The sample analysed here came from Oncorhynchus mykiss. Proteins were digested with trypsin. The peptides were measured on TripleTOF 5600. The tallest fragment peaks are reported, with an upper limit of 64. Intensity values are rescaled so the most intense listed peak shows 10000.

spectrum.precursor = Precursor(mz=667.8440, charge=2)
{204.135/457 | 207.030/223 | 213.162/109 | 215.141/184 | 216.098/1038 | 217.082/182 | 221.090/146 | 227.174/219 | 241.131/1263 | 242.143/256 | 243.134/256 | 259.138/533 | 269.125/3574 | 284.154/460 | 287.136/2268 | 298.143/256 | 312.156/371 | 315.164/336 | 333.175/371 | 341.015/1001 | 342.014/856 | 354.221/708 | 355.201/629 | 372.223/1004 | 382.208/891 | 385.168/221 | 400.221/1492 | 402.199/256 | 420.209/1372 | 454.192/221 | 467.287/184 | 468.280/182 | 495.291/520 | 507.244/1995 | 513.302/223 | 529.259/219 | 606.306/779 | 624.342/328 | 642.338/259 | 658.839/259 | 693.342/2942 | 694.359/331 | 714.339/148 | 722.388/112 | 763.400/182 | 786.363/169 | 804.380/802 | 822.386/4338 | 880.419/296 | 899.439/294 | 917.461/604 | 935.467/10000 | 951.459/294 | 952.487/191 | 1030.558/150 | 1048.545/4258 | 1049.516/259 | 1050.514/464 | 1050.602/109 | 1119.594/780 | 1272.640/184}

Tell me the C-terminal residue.
K, that is, lysine.

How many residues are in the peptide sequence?
The peptide is 14 residues long.

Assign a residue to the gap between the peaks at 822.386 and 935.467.
The spacing comes out at 113.081. That corresponds to leucine or isoleucine (L/I), residue mass 113.084.

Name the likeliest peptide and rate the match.
#1 GGTAILESVSSEGK - 0.99

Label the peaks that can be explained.
y2+ 204.135
int LE-CO 215.141
b3+ 216.098
int ES 217.082
int IL 227.174
int LE 243.134
a4+ 259.138
b4-H2O+ 269.125
b4+ 287.136
y3-H2O+ 315.164
y3+ 333.175
a5+ 372.223
b5-H2O+ 382.208
b5+ 400.221
y4-H2O+ 402.199
y4+ 420.209
b6-H2O+ 495.291
y5+ 507.244
b6+ 513.302
y6+ 606.306
b7-H2O+ 624.342
b7+ 642.338
prec-H2O++ 658.839
y7+ 693.342
y8-H2O+ 804.380
y8+ 822.386
y9-H2O+ 917.461
y9+ 935.467
y10-H2O+ 1030.558
y10+ 1048.545
y11+ 1119.594

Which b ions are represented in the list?
b3, b4, b5, b6 and b7.

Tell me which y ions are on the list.
y2, y3, y4, y5, y6, y7, y8, y9, y10 and y11.

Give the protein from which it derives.
N-acylglucosamine 2-epimerase (A0A8K9UV11), residues 272 to 285; number of other genes with the same peptide: 4.